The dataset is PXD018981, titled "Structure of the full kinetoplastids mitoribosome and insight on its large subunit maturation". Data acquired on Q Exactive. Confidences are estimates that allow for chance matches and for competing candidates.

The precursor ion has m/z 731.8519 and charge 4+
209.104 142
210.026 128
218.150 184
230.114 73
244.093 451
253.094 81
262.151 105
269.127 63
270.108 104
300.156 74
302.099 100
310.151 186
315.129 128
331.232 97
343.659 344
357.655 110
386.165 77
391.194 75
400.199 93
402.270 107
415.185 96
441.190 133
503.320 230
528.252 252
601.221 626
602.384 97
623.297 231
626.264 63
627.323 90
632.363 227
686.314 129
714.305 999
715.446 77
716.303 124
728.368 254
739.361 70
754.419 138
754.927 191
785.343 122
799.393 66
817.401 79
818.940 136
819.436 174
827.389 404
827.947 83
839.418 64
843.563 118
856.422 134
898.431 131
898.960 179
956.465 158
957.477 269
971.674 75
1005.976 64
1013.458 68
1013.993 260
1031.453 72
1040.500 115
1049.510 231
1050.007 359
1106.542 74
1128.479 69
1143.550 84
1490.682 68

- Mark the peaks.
  218.150 = y2 +AK, 331.232 = y3 +L, 402.270 = y4 +A, 503.320 = y5 +T, 602.384 = y6 +V, 843.563 = y8 +KL, 971.674 = y9 +K, 754.419 = y13²⁺, 818.940 = y14²⁺ +E, 898.960 = y15²⁺ +C[Carbamidomethyl], 956.465 = y16²⁺ +D, 1013.993 = y17²⁺ +D, 1049.510 = y18²⁺ +A, 310.151 = b3 +TAH, 441.190 = b4 +M, 601.221 = b5 +C[Carbamidomethyl], 714.305 = b6 +I, 357.655 = b6²⁺, 827.389 = b7 +L, 898.431 = b8 +A, 1013.458 = b9 +D, 1128.479 = b10 +D, 1040.500 = y18-H2O²⁺, 686.314 = a6, 799.393 = a7, 209.104 = int. AH, 300.156 = int. LAD, 302.099 = int. ADD, 415.185 = int. LADD, 754.927 = y13²⁺ iso1, 819.436 = y14²⁺ iso1, 1050.007 = y18²⁺ iso1

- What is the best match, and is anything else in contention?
  TAHMC[Carbamidomethyl]ILADDC[Carbamidomethyl]EDEEYKKLVTALAK
Confidence: 99%
Not ruled out: none found